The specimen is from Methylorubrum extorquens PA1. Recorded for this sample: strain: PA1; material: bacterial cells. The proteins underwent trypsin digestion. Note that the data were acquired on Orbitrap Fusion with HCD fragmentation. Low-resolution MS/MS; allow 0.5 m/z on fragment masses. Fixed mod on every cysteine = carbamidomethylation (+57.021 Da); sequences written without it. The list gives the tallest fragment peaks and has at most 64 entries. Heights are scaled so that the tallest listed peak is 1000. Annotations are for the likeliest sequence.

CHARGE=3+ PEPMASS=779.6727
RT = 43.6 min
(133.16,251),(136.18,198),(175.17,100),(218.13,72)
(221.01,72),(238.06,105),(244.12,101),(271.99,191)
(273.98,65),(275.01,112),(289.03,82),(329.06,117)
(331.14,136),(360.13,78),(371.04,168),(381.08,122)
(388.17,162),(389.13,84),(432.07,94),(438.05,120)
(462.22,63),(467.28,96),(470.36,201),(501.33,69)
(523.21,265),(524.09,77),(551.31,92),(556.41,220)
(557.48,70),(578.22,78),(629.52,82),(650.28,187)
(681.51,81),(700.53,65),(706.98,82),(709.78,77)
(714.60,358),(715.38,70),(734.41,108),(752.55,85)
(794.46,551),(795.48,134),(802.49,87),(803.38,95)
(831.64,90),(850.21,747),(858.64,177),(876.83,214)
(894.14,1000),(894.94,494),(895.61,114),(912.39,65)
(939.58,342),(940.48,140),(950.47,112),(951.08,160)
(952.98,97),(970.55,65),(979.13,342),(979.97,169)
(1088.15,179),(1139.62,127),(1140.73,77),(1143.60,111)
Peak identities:
* 136.18 = Imm-Y
* 175.17 = y1
* 221.01 = b2
* 381.08 = b3
* 438.05 = b4
* 470.36 = y8^2
* 551.31 = b5
* 556.41 = y5
* 557.48 = y5 M+1
* 650.28 = b12^2 or y11^2
* 714.60 = y13^2
* 794.46 = y14^2
* 802.49 = y7
* 858.64 = y15^2
* 894.14 = y16^2
* 939.58 = y8
* 940.48 = y8 M+1
* 950.47 = y17^2 or b9-NH3
* 979.13 = y18^2
* 1139.62 = y10
* 1140.73 = y10 M+1
Proposed sequence: YGCGIAQCGACTVHMDGQPVR [almost certain, 99%]
Modified residues: only the fixed ones | Chemical formula: C94H149N31O31S4 | Intensity explained: 45% | Cleavages seen: 12 of 20 | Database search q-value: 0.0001 | Precursor neutral mass: 2335.996 Da | Order not shown by the fragments: Y1-G2, G9-C11, T12-V13, M15-D16, G17-V20